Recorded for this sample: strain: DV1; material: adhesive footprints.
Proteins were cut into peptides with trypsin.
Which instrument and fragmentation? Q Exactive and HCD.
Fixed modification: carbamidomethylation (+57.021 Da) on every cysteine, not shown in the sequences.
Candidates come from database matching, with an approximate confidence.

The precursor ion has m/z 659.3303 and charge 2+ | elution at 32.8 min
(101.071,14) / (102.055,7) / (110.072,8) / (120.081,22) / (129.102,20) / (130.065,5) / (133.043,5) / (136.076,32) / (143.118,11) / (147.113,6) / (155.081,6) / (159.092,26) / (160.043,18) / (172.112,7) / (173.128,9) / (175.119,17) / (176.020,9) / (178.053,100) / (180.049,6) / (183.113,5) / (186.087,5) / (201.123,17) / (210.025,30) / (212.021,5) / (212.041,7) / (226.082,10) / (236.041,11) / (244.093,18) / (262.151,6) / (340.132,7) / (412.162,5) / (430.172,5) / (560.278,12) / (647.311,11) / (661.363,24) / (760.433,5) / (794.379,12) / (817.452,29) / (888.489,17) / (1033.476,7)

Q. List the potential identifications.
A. ENWAGVGTQLSR, 99%

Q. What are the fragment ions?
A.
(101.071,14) imm Q / (102.055,7) a1 / (110.072,8) n/a / (120.081,22) n/a / (129.102,20) n/a / (130.065,5) n/a / (133.043,5) n/a / (136.076,32) n/a / (143.118,11) n/a / (147.113,6) n/a / (155.081,6) n/a / (159.092,26) imm W / (160.043,18) n/a / (172.112,7) n/a / (173.128,9) n/a / (175.119,17) y1 / (176.020,9) n/a / (178.053,100) n/a / (180.049,6) n/a / (183.113,5) n/a / (186.087,5) n/a / (201.123,17) n/a / (210.025,30) n/a / (212.021,5) n/a / (212.041,7) n/a / (226.082,10) b2-H2O / (236.041,11) n/a / (244.093,18) b2 / (262.151,6) y2 / (340.132,7) n/a / (412.162,5) b3-H2O / (430.172,5) b3 / (560.278,12) n/a / (647.311,11) n/a / (661.363,24) y6 / (760.433,5) y7 / (794.379,12) n/a / (817.452,29) y8 / (888.489,17) y9 / (1033.476,7) n/a

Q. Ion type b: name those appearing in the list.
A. b2 and b3.

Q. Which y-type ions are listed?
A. y1, y2, y6, y7, y8 and y9.

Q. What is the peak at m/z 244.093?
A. The m/z 244.093 peak is b2, meaning the first 2 residues (EN), charge 1+.